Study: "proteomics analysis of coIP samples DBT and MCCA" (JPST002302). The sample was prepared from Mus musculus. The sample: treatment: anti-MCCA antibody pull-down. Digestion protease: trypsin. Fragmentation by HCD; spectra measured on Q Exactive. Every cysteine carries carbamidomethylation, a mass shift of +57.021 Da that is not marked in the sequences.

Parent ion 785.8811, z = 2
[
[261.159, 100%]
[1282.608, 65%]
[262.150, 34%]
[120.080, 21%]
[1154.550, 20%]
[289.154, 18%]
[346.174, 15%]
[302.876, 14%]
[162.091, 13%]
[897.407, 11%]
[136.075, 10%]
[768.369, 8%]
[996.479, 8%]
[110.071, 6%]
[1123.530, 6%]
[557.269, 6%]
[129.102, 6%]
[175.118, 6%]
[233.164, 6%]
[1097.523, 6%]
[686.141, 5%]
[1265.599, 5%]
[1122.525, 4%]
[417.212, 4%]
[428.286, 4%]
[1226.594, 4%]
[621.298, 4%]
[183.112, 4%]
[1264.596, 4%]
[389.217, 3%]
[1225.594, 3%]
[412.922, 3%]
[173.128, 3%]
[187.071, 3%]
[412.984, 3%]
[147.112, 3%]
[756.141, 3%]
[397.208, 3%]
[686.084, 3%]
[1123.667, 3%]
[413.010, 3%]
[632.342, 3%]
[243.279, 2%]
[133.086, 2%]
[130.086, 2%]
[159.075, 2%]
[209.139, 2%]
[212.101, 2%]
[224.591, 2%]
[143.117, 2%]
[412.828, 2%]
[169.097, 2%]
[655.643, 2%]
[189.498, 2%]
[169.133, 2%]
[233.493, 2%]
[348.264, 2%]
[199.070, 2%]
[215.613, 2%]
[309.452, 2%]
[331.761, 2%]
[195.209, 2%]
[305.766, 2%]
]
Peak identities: 120.080: immonium F; 136.075: immonium Y; 159.075: internal GT; 162.091: a(1); 175.118: y(1); 261.159: a(2); 262.150: y(2); 289.154: b(2); 346.174: b(3); 389.217: a(4); 417.212: b(4); 557.269: b(6)-H2O; 621.298: y(5); 768.369: y(6); 897.407: y(7); 996.479: y(8); 1097.523: y(9); 1154.550: y(10); 1225.594: y(11); 1226.594: y(11) isotope; 1264.596: y(12)-H2O; 1265.599: y(12)-H2O isotope; 1282.608: y(12)
Shortlist:
- [Delta:H(2)C(2)]-YVGAGTVEFIMDSR (0.70)